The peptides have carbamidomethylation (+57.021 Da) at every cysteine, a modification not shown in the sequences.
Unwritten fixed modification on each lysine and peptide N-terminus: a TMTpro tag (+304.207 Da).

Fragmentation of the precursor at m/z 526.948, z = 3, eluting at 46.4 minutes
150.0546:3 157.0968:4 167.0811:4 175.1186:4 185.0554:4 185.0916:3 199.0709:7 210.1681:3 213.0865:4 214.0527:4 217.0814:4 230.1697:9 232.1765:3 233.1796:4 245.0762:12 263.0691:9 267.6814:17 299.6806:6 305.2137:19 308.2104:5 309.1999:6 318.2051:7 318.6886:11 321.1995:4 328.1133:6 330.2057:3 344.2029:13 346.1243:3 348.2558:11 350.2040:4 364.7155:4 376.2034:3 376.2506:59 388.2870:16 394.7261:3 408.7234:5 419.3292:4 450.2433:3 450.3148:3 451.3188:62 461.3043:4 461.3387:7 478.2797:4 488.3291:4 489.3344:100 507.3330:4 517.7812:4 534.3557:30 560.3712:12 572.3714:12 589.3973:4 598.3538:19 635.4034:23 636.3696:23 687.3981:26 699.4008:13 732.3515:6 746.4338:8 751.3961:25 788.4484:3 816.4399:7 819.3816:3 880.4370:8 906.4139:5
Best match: ALM(ox)DETM(ox)K, very strong
Modified residues: oxidation on M3 and oxidation on M7 | Elemental formula: C54[13C]14H117N11[15N]4O22S2 | Intensity explained: 72% | Cleavages seen: 7 of 7 | Protein: Apolipoprotein E (APOE, P02649) | Location: 80-87 | Taxon: Homo sapiens | Neutral mass: 1577.822 Da | Residues the ladder does not order: none
Identified fragments: 217.0814: int(DE-CO); 245.0762: int(DE); 263.0691: int(M(ox)D); 267.6814: y2-CH4SO²⁺; 299.6806: y2²⁺; 305.2137: cleaved tag; 318.2051: y3-CH4SO²⁺; 328.1133: int(DET-H2O); 346.1243: int(DET); 348.2558: a1; 350.2040: y3²⁺; 376.2506: b1; 451.3188: y1; 461.3387: a2; 489.3344: b2; 534.3557: y2-CH4SO; 572.3714: b3-CH4SO; 598.3538: y2; 635.4034: y3-CH4SO; 636.3696: b3; 687.3981: b4-CH4SO; 699.4008: y3; 751.3961: b4; 816.4399: b5-CH4SO; 880.4370: b5

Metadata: Sample species: Homo sapiens. The digesting enzyme was trypsin. The mass spectrometer used was Orbitrap Exploris 480, with HCD as the fragmentation method.